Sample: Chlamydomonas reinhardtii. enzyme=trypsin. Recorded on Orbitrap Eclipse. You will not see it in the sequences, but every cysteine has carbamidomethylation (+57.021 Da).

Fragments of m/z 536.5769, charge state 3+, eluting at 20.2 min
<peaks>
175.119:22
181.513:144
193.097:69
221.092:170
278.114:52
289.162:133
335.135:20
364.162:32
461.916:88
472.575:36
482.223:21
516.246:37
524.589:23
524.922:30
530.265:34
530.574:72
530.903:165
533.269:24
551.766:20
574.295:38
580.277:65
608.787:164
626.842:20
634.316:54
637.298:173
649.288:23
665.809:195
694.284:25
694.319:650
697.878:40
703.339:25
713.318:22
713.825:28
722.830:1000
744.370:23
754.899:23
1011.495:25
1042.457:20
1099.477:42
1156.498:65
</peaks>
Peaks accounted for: y1 = 175.119, a2 = 193.097, b2 = 221.092, b3 = 278.114, y3 = 289.162, b4 = 335.135, y17+++ = 482.223, y10++ = 516.246, precursor-H2O+++ = 530.574, precursor-NH3+++ = 530.903, y11++ = 551.766, y6 = 574.295, y12++ = 580.277, y13++ = 608.787, y14++ = 637.298, y15++ = 665.809, y16++ = 694.319, y7 = 703.339, y17-H2O++ = 713.825, y17++ = 722.830
Ranked matches: {"YGGGGGGAGRDEGLDGGR": "high"}
Calculated mass: 1606.7084 Da
Precursor error: +0.3 ppm
Matched intensity: 80%
Cleavages seen: 12 of 17
Source protein: FHA domain-containing protein (CHLRE_09g390430v5, A0A2K3DE35)
Residues: 124-141
Measured neutral mass: 1606.709 Da
Order not fixed by the main ion series: G9-D11, G13-D15